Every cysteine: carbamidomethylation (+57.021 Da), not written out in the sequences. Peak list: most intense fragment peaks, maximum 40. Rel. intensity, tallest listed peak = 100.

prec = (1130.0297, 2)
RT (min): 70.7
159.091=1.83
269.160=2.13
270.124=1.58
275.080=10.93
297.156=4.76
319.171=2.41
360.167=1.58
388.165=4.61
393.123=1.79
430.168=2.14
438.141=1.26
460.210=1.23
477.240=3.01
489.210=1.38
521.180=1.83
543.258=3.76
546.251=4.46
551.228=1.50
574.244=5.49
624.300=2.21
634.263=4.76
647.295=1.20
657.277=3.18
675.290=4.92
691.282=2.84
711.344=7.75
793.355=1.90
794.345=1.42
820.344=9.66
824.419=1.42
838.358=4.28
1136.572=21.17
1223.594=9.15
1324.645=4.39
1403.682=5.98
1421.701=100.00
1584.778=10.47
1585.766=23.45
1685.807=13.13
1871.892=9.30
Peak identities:
| m/z | ion |
|---|---|
| 159.091 | imm(W) |
| 275.080 | b3 |
| 319.171 | y3 |
| 360.167 | a4 |
| 388.165 | b4 |
| 460.210 | y5-NH3 |
| 477.240 | y5 |
| 546.251 | a5 |
| 574.244 | b5 |
| 647.295 | a6 |
| 657.277 | b6-H2O |
| 675.290 | b6 |
| 711.344 | y7 |
| 820.344 | b7-H2O |
| 824.419 | y8 |
| 838.358 | b7 |
| 1136.572 | y11 |
| 1223.594 | y12 |
| 1324.645 | y13 |
| 1403.682 | y14-H2O |
| 1421.701 | y14 |
| 1584.778 | y15 |
| 1685.807 | y16 |
| 1871.892 | y17 |
Peptide call: GGCIWTYPTSPSQISFSAGSR (0.99)
Formula: C99H147N27O32S
Calculated mass: 2258.0426 Da
Error: +1.0 ppm
Cleavages seen: 12 of 20
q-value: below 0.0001
Source protein: CENP-V/GFA domain-containing protein (SMACR_01804, A0A8S9A3H4)
Position in protein: 201-221
Measured neutral mass: 2258.045 Da

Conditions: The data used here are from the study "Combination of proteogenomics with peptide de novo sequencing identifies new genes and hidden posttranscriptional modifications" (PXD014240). In terms of species, the sample is from Sordaria macrospora. Sample details: strain: R19027 (wild type); genotype: wild type; genome: PRJNA391581; material: mycelium; time: 7 days; medium: BMM liquid medium; method: trypsin digestion, pH 8. Proteins were cut into peptides with trypsin.